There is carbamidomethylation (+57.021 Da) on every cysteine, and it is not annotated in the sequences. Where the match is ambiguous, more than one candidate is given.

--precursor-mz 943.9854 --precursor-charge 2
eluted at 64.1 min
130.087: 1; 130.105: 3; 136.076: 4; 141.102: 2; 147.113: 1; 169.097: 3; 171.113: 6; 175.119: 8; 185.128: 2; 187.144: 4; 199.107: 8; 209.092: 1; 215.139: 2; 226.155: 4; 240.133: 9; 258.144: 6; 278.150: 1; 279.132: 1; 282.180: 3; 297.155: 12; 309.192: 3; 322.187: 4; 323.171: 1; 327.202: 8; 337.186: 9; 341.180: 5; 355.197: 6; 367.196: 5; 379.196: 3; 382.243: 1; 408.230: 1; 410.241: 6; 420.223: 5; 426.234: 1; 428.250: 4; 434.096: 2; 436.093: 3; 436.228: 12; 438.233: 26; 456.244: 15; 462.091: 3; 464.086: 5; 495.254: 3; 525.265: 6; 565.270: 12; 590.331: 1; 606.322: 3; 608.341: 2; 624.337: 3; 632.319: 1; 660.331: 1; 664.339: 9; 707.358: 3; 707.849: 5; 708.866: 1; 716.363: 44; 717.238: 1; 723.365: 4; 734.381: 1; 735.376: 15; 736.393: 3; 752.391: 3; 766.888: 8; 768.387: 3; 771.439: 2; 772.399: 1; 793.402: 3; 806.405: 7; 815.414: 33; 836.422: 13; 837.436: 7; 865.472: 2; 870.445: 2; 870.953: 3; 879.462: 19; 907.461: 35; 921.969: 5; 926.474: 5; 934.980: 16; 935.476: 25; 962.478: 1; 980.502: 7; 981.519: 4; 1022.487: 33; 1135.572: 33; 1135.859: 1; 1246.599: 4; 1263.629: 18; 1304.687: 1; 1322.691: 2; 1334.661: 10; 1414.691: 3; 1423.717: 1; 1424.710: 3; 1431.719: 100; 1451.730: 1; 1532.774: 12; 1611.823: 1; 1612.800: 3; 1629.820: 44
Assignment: [Acetyl]-SKPTPAQLDATAVENFR - almost certain
Calculated monoisotopic mass: 1885.9534 Da
Precursor mass error: +1.5 ppm
Matched intensity: 86%
Backbone bonds with an ion: 16 of 16
From protein: N-acyl-aliphatic-L-amino acid amidohydrolase (A0A7M7R4K2)
Organism: Nasonia vitripennis
Precursor neutral mass: 1885.956 Da
Residues the ladder does not order: none
Labelled peaks:
| m/z | ion |
|---|---|
| 1431.719 | y13 |
| 716.363 | y13^2 |
| 1629.820 | y15 |
| 907.461 | y8 |
| 815.414 | y15^2 |
| 1022.487 | y9 |
| 1135.572 | y10 |
| 438.233 | b4-H2O |
| 935.476 | p-NH3^2 |
| 879.462 | y16^2 |
| 1263.629 | y11 |
| 934.980 | p-H2O^2 |
| 456.244 | b4 |
| 735.376 | y6 |
| 836.422 | y7 |
| 297.155 | int(PAQ) |
| 565.270 | y4 |
| 436.228 | y3 |
| 1532.774 | y14 |
| 1334.661 | y12 |
| 240.133 | b2-H2O |
| 664.339 | y5 |
| 337.186 | b3-H2O |
| 199.107 | int(PT) |
| 175.119 | y1 |
| 327.202 | a3 |
| 766.888 | y14^2 |
| 980.502 | b9 |
| 806.405 | y15-H2O^2 |
| 171.113 | int(AV) |
| 355.197 | b3 |
| 410.241 | int(PAQL) |
| 258.144 | b2 |
| 525.265 | int(PAQLD) |
| 367.196 | int(PTPA) |
| 707.849 | y13-NH3^2 |
| 322.187 | y2 |
| 226.155 | int(KP) |
| 1246.599 | y11-NH3 |
| 428.250 | a4 |
| 169.097 | int(PA) |
| 752.391 | b7 |
| 606.322 | b6-H2O |
| 624.337 | b6 |
| 495.254 | int(PTPAQ) |
| 1414.691 | y13-NH3 |
| 870.953 | y16-NH3^2 |
| 707.358 | y13-H2O^2 |
| 1612.800 | y15-NH3 |
| 141.102 | int(PA-CO) |
| 608.341 | int(PTPAQL) |
| 865.472 | b8 |
| 1322.691 | b13 |
| 734.381 | b7-H2O |
| 1611.823 | y15-H2O |
| 632.319 | y11^2 |
| 1451.730 | b14 |
| 1304.687 | b13-H2O |

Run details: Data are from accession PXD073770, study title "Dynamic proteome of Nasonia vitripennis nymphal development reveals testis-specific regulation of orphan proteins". The sample analysed here came from Nasonia vitripennis. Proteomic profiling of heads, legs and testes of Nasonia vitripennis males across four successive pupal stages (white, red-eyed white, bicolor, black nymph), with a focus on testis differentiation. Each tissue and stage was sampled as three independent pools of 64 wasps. The digestion used trypsin. The instrument in this experiment was Q Exactive HF.